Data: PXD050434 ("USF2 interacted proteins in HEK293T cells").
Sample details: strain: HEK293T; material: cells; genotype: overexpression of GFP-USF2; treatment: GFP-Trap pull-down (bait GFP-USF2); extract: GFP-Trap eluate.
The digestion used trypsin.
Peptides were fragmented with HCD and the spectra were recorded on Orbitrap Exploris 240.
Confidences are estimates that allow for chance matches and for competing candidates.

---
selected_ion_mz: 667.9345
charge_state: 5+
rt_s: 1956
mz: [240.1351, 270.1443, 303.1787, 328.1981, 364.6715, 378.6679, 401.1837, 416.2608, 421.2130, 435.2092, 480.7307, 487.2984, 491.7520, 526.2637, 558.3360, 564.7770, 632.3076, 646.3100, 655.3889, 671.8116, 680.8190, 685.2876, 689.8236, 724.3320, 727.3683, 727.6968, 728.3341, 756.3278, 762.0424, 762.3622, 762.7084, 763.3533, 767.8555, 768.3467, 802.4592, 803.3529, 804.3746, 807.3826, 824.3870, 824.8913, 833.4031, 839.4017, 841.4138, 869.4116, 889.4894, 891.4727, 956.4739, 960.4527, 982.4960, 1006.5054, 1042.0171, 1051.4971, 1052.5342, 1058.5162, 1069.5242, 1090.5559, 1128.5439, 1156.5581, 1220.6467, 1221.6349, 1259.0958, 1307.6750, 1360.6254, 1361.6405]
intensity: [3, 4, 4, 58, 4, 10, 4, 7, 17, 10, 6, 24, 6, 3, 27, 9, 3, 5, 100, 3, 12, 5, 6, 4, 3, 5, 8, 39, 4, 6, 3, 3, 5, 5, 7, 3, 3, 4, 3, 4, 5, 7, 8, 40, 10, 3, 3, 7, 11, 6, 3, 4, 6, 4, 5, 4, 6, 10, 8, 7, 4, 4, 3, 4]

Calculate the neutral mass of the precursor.
The calculation (m/z − 1.00728) × 5 returns 3334.636 Da.

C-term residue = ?
That is arginine (R).

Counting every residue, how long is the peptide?
31 residues in total.

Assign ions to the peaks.
240.1351 internal-PAA, 270.1443 internal-PAT, 303.1787 y2, 328.1981 y6++, 378.6679 b7++, 416.2608 y3, 435.2092 b8++, 487.2984 y4, 491.7520 b9++, 526.2637 b10-H2O++, 558.3360 y5, 655.3889 y6, 685.2876 b6, 727.3683 y20+++, 727.6968 y20+++ M+1, 728.3341 a7, 756.3278 b7, 762.0424 b22+++, 802.4592 y7, 841.4138 a8, 869.4116 b8, 889.4894 y8, 982.4960 b9, 1006.5054 y18++, 1042.0171 y19++, 1058.5162 b20++, 1069.5242 b10, 1090.5559 y20++, 1156.5581 b11, 1220.6467 y11, 1259.0958 b24-NH3++, 1307.6750 y12

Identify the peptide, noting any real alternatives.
{"SDDRPNALLSSPATETVHHSPAYSFPAAIQR": "99%"}

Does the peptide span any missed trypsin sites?
Zero missed sites.

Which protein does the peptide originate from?
DISP complex protein LRCH3 (LRCH3, Q96II8), residues 573 to 603.

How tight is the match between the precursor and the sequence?
The error is +0.9 ppm relative to the theoretical m/z of 667.9339.